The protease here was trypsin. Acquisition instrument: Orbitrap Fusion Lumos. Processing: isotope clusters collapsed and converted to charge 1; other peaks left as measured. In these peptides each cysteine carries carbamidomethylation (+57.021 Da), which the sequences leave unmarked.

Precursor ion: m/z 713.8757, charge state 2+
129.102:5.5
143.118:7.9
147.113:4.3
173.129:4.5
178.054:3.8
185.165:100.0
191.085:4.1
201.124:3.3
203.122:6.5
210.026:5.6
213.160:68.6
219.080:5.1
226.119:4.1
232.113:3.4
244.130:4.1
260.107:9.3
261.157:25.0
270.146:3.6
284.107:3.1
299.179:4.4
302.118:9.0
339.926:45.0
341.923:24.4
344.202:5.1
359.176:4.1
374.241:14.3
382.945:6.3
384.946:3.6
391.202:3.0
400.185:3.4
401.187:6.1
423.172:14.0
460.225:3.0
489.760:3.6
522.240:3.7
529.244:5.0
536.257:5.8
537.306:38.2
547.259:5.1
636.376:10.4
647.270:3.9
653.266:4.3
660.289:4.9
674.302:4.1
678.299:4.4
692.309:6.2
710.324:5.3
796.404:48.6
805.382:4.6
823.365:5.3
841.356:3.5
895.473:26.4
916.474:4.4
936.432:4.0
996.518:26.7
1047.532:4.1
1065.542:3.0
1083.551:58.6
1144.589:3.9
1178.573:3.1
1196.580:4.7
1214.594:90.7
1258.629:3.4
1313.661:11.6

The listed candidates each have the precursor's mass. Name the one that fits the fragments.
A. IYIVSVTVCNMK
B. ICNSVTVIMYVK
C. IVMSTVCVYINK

Choice C (IVMSTVCVYINK).

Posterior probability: 99%
Identified fragments:
| m/z | ion |
|---|---|
| 147.11 | y1 |
| 261.16 | y2 |
| 374.24 | y3 |
| 537.31 | y4 |
| 636.38 | y5 |
| 796.40 | y6 |
| 895.47 | y7 |
| 996.52 | y8 |
| 1083.55 | y9 |
| 1214.59 | y10 |
| 1313.66 | y11 |
| 213.16 | b2 |
| 344.20 | b3 |
| 129.10 | y1-H2O |
| 244.13 | y2-NH3 |
| 489.76 | y8-H2O++ |
| 1065.54 | y9-H2O |
| 1196.58 | y10-H2O |
| 185.17 | a2 |
| 173.13 | internal-TV-CO |
| 191.09 | internal-MS-CO |
| 201.12 | internal-TV |
| 219.08 | internal-MS |
| 232.11 | internal-VC-CO |
| 260.11 | internal-VC |
| 359.18 | internal-VCV |
| 391.20 | internal-YIN |
| 423.17 | internal-CVY |
| 460.23 | internal-TVCV |
| 522.24 | internal-VCVY |
| 536.26 | internal-CVYI |